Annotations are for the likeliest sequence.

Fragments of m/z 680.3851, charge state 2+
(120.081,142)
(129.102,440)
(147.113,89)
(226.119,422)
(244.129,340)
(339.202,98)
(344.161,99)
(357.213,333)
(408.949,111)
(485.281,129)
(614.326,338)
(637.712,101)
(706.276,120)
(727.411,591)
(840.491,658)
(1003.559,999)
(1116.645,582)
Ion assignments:
485.281  y4
614.326  y5 +E
727.411  y6 +I
840.491  y7 +L
1003.559  y8 +Y
1116.645  y9 +L
244.129  b2 +DK
357.213  b3 +L
226.119  b2-H2O
339.202  b3-H2O
Possible peptides:
- DKLYLIEVNPR, probability 99%
Theoretical neutral mass: 1358.7558 Da
Precursor mass error: -0.1 ppm
Matched intensity: 80%
Cleavages seen: 6 of 10
Source protein: Carbamoyl phosphate synthase large chain (carB, B9L7I5)
Location: 828-838
Order not fixed by the main ion series: D1-K2, V8-R11

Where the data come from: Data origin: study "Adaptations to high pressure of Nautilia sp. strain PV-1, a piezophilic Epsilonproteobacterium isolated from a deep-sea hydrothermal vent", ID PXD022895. The sample derives from Nautilia sp. PV-1. The digesting enzyme was trypsin. The peptides were measured on Q Exactive HF.